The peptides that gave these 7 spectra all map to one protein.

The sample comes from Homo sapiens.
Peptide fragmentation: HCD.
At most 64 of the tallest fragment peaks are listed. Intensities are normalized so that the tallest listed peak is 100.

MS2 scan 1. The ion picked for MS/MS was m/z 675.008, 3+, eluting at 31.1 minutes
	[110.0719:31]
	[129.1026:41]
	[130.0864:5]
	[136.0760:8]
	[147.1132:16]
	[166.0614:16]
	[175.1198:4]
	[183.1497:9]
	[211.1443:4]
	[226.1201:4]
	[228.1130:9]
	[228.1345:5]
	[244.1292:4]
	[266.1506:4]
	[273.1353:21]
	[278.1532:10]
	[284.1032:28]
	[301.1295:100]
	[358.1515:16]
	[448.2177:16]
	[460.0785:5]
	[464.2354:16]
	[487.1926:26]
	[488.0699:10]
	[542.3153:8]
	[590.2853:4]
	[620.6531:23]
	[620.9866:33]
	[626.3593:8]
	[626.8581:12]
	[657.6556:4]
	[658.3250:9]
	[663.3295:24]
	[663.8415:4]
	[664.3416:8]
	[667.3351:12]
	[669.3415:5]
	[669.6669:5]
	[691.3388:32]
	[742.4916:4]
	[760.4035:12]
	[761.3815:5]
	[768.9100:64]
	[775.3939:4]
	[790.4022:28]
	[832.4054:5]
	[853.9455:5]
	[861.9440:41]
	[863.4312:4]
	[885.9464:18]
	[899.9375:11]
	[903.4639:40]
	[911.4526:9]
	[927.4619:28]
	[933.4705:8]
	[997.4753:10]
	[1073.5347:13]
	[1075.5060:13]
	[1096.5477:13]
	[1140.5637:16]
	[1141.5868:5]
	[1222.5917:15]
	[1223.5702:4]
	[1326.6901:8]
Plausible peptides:
- YHGEPISVNVHVTNNTNK (near certain, 99%)
What each peak is: 110.0719 = imm(H), 129.1026 = y1-H2O, 130.0864 = y1-NH3, 136.0760 = imm(Y), 147.1132 = y1, 183.1497 = int(PI-CO), 211.1443 = int(PI), 244.1292 = y2-NH3, 273.1353 = a2, 301.1295 = b2, 358.1515 = b3, 464.2354 = y8²⁺, 487.1926 = b4, 590.2853 = y5, 620.6531 = y17³⁺, 620.9866 = y17³⁺ M+1, 658.3250 = b12-NH3²⁺, 663.8415 = y12²⁺, 691.3388 = y6, 760.4035 = y14-NH3²⁺, 768.9100 = y14²⁺, 790.4022 = y7, 861.9440 = y16²⁺, 927.4619 = y8, 997.4753 = b9, 1096.5477 = b10, 1140.5637 = y10, 1326.6901 = y12

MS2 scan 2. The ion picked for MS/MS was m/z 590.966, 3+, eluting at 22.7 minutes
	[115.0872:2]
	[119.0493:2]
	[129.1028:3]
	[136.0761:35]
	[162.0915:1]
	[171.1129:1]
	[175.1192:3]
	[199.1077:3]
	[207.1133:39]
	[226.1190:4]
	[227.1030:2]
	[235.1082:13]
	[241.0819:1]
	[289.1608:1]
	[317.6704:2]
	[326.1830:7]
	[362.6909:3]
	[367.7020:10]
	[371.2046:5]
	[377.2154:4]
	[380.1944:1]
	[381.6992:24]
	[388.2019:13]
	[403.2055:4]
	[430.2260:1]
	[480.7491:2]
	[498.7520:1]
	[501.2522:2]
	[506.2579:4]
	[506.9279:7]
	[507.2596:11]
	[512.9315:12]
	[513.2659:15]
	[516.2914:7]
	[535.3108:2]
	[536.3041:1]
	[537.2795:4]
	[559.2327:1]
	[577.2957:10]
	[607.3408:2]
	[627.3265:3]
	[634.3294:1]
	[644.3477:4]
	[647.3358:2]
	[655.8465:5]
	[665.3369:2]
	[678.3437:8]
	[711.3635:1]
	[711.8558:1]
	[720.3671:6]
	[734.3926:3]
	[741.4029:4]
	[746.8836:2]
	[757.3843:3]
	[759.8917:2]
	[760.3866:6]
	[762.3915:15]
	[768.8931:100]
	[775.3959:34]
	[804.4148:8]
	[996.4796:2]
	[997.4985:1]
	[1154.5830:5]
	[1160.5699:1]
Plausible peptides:
- YAPERPGPQPTAETTR (near certain, 99%)
What each peak is: 136.0761 = imm(Y), 171.1129 = int(PT-CO), 175.1192 = y1, 199.1077 = int(PT), 207.1133 = a2, 226.1190 = int(PQ), 227.1030 = int(PE), 235.1082 = b2, 377.2154 = y3, 380.1944 = int(PGPQ), 388.2019 = y7²⁺, 498.7520 = b9²⁺, 506.2579 = y4, 512.9315 = y14³⁺, 513.2659 = y14³⁺ M+1, 537.2795 = int(PERPG), 577.2957 = y5, 634.3294 = int(PERPGP), 647.3358 = y12-NH3²⁺, 655.8465 = y12²⁺, 678.3437 = y6, 711.3635 = y13-H2O²⁺, 711.8558 = y13-NH3²⁺, 720.3671 = y13²⁺, 757.3843 = y7-H2O, 759.8917 = y14-H2O²⁺, 760.3866 = y14-NH3²⁺, 768.8931 = y14²⁺, 775.3959 = y7, 804.4148 = y15²⁺, 1154.5830 = y11

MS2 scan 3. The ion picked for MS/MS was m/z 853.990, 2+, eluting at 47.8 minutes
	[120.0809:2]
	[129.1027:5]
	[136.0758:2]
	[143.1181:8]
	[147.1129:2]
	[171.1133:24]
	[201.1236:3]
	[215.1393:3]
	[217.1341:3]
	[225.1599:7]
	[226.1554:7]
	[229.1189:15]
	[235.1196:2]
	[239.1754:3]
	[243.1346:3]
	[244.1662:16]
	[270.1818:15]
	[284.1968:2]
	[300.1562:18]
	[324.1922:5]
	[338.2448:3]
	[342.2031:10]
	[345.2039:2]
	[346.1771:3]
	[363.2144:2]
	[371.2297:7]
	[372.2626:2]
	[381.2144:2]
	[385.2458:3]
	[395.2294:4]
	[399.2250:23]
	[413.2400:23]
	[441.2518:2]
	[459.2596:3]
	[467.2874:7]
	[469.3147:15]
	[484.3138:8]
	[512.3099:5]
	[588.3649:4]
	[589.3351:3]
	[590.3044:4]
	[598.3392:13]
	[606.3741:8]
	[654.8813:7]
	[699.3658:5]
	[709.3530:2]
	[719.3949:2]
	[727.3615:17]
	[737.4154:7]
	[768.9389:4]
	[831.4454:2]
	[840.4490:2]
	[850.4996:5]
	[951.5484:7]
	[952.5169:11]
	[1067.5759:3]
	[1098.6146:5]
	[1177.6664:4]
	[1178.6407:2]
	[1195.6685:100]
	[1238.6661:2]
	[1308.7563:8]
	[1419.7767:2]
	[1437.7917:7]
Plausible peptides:
- VAVELPFTLMHPKPK (near certain, 99%)
What each peak is: 120.0809 = imm(F), 129.1027 = y1-H2O, 143.1181 = a2, 147.1129 = y1, 171.1133 = b2, 201.1236 = int(VE-CO), 215.1393 = int(TL), 226.1554 = y2-H2O, 229.1189 = int(VE), 235.1196 = int(HP), 243.1346 = int(EL), 244.1662 = y2, 270.1818 = b3, 300.1562 = int(AVE), 324.1922 = int(VEL-H2O), 342.2031 = int(VEL), 346.1771 = int(PFT), 363.2144 = int(HPK), 371.2297 = a4, 372.2626 = y3, 381.2144 = b4-H2O, 399.2250 = b4, 413.2400 = int(AVEL), 459.2596 = int(LPFT), 469.3147 = y4, 484.3138 = a5, 512.3099 = b5, 590.3044 = int(PFTLM), 598.3392 = y10²⁺, 606.3741 = y5, 654.8813 = y11²⁺, 719.3949 = y12²⁺, 727.3615 = int(PFTLMH), 737.4154 = y6, 768.9389 = y13²⁺, 850.4996 = y7, 951.5484 = y8, 1098.6146 = y9, 1177.6664 = y10-H2O, 1178.6407 = y10-NH3, 1195.6685 = y10, 1238.6661 = b11, 1308.7563 = y11, 1419.7767 = y12-H2O, 1437.7917 = y12

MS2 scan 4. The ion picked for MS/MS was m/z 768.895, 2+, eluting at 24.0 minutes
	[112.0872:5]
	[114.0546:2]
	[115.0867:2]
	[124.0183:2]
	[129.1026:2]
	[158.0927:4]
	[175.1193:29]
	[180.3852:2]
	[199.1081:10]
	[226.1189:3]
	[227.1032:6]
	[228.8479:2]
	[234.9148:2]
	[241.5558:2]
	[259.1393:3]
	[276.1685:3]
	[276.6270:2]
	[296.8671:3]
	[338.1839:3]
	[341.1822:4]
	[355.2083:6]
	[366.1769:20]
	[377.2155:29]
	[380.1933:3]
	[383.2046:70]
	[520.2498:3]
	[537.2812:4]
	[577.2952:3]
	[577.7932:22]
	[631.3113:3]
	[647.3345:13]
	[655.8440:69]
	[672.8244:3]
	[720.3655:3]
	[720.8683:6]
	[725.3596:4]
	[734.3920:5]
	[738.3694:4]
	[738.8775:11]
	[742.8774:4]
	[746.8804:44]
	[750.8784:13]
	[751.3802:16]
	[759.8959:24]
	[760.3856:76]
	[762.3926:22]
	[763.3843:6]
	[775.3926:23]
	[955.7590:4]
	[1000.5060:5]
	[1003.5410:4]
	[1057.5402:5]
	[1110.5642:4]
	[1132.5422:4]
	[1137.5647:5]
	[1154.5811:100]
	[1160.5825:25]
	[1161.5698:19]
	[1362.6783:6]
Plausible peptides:
- PERPGPQPTAETTR (near certain, 99%)
What each peak is: 112.0872 = imm(R-NH3), 158.0927 = y1-NH3, 175.1193 = y1, 199.1081 = a2, 226.1189 = int(PQ), 227.1032 = b2, 259.1393 = y2-NH3, 276.1685 = y2, 355.2083 = a3, 366.1769 = b3-NH3, 377.2155 = y3, 380.1933 = int(PGPQ), 383.2046 = b3, 520.2498 = b5-NH3, 537.2812 = b5, 577.2952 = y5, 577.7932 = y11²⁺, 631.3113 = b12²⁺, 647.3345 = y12-NH3²⁺, 655.8440 = y12²⁺, 672.8244 = b13-H2O²⁺, 720.3655 = y13²⁺, 734.3920 = a7, 759.8959 = precursor-H2O²⁺, 760.3856 = precursor-NH3²⁺, 762.3926 = b7, 775.3926 = y7, 1000.5060 = y9, 1057.5402 = y10, 1137.5647 = y11-NH3, 1154.5811 = y11, 1160.5825 = b11, 1362.6783 = b13

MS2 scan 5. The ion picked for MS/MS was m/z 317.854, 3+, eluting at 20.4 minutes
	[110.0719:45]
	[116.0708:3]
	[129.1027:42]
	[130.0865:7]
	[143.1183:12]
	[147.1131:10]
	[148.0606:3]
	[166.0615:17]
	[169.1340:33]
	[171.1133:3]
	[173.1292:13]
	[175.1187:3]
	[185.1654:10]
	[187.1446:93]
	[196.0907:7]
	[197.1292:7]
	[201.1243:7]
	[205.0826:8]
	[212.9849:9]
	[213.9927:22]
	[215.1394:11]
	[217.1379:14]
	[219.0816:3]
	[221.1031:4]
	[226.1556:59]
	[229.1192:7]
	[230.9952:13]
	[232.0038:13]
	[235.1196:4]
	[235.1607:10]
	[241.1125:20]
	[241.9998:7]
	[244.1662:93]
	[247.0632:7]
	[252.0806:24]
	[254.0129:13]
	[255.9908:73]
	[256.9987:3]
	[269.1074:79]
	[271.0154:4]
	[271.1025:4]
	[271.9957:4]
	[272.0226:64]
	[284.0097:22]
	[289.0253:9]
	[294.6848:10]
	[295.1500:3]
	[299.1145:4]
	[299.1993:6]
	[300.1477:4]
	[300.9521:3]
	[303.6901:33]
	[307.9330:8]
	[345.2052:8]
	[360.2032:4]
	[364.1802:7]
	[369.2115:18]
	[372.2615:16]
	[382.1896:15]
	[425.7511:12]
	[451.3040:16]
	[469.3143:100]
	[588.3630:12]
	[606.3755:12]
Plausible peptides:
- TLMHPKPK (near certain, 99%)
What each peak is: 110.0719 = imm(H), 129.1027 = y1-H2O, 130.0865 = y1-NH3, 147.1131 = y1, 187.1446 = a2, 197.1292 = b2-H2O, 215.1394 = b2, 226.1556 = y2-H2O, 235.1607 = y4²⁺, 244.1662 = y2, 303.6901 = y5²⁺, 369.2115 = y6²⁺, 372.2615 = y3, 382.1896 = int(LMH), 425.7511 = y7²⁺, 451.3040 = y4-H2O, 469.3143 = y4, 606.3755 = y5

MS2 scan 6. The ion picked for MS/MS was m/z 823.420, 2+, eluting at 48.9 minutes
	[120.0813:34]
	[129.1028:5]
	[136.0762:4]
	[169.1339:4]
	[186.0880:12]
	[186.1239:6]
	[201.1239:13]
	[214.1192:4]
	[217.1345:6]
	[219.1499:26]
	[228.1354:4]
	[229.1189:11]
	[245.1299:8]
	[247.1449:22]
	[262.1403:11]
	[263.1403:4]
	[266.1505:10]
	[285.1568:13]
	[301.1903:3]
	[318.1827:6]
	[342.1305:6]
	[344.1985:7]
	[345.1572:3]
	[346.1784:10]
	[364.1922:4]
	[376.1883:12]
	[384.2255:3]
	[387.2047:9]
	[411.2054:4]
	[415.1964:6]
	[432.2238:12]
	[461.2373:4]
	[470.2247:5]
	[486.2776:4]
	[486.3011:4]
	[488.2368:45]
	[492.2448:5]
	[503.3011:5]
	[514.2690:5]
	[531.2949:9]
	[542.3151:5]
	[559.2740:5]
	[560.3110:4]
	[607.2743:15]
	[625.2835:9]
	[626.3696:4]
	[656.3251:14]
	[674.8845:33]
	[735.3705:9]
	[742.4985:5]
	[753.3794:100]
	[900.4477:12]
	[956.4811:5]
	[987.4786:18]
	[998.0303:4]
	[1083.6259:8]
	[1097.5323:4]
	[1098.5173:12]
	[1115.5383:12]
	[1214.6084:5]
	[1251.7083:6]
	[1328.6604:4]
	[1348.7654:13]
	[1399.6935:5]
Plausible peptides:
- FVANVQSFPPAPEDK (near certain, 99%)
What each peak is: 120.0813 = imm(F), 129.1028 = y1-H2O, 186.0880 = int(AN), 186.1239 = int(NV-CO), 214.1192 = int(NV), 217.1345 = int(FP-CO), 219.1499 = a2, 228.1354 = int(VQ), 245.1299 = int(FP), 247.1449 = b2, 262.1403 = y2, 266.1505 = int(PPA), 285.1568 = int(VAN), 318.1827 = b3, 342.1305 = int(PED), 384.2255 = int(VANV), 415.1964 = b4-NH3, 432.2238 = b4, 470.2247 = y4-H2O, 488.2368 = y4, 492.2448 = int(PPAPE), 503.3011 = a5, 514.2690 = b5-NH3, 531.2949 = b5, 559.2740 = y5, 607.2743 = int(PPAPED), 656.3251 = y6, 735.3705 = y7-H2O, 753.3794 = y7, 900.4477 = y8, 987.4786 = y9, 1097.5323 = y10-H2O, 1098.5173 = y10-NH3, 1115.5383 = y10, 1214.6084 = y11, 1328.6604 = y12, 1399.6935 = y13

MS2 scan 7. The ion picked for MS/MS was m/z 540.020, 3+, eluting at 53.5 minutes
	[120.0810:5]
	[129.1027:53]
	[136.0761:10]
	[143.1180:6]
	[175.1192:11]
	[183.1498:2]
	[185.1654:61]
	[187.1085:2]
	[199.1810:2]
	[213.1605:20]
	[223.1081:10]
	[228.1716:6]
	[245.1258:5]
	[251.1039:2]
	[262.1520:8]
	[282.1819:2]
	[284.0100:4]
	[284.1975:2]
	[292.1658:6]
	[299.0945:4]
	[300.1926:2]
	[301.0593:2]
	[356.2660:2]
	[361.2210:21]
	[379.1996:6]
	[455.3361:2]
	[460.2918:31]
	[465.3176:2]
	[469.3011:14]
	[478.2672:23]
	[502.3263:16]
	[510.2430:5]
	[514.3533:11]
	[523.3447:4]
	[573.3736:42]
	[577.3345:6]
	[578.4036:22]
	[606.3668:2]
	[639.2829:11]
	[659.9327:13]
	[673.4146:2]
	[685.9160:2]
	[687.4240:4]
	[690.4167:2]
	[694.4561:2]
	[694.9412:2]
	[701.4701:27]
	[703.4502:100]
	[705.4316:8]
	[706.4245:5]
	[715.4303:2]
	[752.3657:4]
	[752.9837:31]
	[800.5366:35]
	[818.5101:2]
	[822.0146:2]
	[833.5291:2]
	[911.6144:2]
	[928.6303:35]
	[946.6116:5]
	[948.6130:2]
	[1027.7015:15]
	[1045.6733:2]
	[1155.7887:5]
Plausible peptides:
- IVSYKVKVKLVVSR (near certain, 99%)
What each peak is: 136.0761 = imm(Y), 175.1192 = y1, 185.1654 = a2, 187.1085 = int(VS), 213.1605 = b2, 223.1081 = int(SY-CO), 228.1716 = int(KV), 245.1258 = y2-NH3, 251.1039 = int(SY), 262.1520 = y2, 282.1819 = b3-H2O, 292.1658 = int(YK), 300.1926 = b3, 356.2660 = int(KVK), 361.2210 = y3, 379.1996 = int(SYK), 455.3361 = int(KVKV), 460.2918 = y4, 469.3011 = y12³⁺, 478.2672 = int(VSYK), 502.3263 = y13³⁺, 514.3533 = y9²⁺, 523.3447 = b9²⁺, 573.3736 = y5, 578.4036 = y10²⁺, 659.9327 = y11²⁺, 690.4167 = b6, 694.9412 = y12-NH3²⁺, 701.4701 = y6, 703.4502 = y12²⁺, 752.9837 = y13²⁺, 800.5366 = y7, 818.5101 = b7, 911.6144 = y8-NH3, 928.6303 = y8, 1027.7015 = y9, 1045.6733 = b9, 1155.7887 = y10

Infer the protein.
Beta-arrestin-1 (ARRB1, P49407).

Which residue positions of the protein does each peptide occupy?
FVANVQSFPPAPEDK (80-94), YAPERPGPQPTAETTR (173-188), PERPGPQPTAETTR (175-188), YHGEPISVNVHVTNNTNK (209-226), IVSYKVKVKLVVSR (318-331), VAVELPFTLMHPKPK (343-357), TLMHPKPK (350-357).

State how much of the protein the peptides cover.
Covered: 78 of 418 residues = 19%.